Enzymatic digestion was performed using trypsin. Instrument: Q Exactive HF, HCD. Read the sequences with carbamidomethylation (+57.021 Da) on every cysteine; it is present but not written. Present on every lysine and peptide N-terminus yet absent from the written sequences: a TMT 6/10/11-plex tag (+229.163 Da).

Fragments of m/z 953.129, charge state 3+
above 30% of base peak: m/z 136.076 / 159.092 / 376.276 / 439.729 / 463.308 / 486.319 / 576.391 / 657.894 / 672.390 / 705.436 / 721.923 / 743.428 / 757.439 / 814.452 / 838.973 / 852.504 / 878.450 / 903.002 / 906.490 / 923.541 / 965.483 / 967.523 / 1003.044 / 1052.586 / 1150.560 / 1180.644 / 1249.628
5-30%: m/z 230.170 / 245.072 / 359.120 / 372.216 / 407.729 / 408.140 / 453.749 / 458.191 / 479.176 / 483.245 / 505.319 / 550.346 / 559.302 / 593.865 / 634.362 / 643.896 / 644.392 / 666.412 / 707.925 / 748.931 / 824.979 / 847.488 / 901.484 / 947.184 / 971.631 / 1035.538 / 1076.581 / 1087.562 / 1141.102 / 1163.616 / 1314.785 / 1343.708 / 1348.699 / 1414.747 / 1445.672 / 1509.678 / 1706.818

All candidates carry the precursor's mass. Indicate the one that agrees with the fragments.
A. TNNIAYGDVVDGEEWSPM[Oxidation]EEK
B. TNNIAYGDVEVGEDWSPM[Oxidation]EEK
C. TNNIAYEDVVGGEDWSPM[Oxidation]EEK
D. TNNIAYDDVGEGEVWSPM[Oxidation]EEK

Final answer: C, TNNIAYEDVVGGEDWSPM[Oxidation]EEK. Matched b and y fragment ions: 12 for A, 12 for B, 17 for C and 12 for D.

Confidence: 99%
Assignments:
136.076  imm(Y)
159.092  imm(W)
230.170  tag ion
359.120  int(GGED)
376.276  y1+
407.729  y5-CH4SO++
408.140  int(YED)
439.729  y5++
479.176  int(AYED)
483.245  y6++
505.319  y2+
559.302  b3+
634.362  y3+
644.392  a4+
672.390  b4+
743.428  b5+
814.452  y5-CH4SO+
878.450  y5+
901.484  y6-CH4SO+
906.490  b6+
965.483  y6+
1035.538  b7+
1087.562  y7-CH4SO+
1150.560  b8+
1249.628  b9+
1348.699  b10+
1445.672  y11-CH4SO+
1509.678  y11+
1706.818  b14+